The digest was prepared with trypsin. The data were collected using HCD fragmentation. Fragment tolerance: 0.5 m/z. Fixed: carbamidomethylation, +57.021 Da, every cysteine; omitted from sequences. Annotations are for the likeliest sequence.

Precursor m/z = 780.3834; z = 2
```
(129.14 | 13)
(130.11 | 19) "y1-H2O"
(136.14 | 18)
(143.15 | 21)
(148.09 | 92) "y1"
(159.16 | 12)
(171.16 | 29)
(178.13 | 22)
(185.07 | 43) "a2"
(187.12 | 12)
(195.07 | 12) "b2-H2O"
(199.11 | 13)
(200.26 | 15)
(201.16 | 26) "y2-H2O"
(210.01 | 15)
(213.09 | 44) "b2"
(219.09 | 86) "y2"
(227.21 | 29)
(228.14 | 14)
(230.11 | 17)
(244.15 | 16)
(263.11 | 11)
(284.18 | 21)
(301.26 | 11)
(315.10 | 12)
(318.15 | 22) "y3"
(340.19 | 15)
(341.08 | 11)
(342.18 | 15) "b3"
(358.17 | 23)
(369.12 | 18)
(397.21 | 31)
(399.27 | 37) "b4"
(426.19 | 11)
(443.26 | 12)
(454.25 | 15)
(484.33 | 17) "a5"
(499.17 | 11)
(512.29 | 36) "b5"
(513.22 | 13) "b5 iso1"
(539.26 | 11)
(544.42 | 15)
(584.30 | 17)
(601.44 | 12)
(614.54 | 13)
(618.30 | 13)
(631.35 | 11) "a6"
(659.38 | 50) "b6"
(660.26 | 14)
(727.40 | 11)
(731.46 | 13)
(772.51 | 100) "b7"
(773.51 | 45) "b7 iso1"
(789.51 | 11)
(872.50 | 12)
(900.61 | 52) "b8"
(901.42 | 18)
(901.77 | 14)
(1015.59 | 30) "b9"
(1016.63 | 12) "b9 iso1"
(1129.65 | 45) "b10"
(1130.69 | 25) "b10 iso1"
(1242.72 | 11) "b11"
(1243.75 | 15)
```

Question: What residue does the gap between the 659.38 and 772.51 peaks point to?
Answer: A difference of 113.13 is observed; it matches leucine or isoleucine (L/I), residue mass 113.08.

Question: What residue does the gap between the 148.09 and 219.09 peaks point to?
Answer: The residue matching the gap of 71.00 is alanine (A), residue mass 71.04.

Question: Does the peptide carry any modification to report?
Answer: No, none.

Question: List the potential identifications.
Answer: DPEGLFLQDNIVAE
Est. probability: 99%

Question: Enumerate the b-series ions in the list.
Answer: b2, b3, b4, b5, b6, b7, b8, b9, b10 and b11.

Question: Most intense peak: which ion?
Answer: Peak at m/z 772.51, assigned b7: the first 7 residues (DPEGLFL), charge 1+.

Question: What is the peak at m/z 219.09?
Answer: The ion observed at m/z 219.09 is y2. It represents the last 2 residues (AE), charge 1+.

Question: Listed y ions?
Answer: y1, y2 and y3.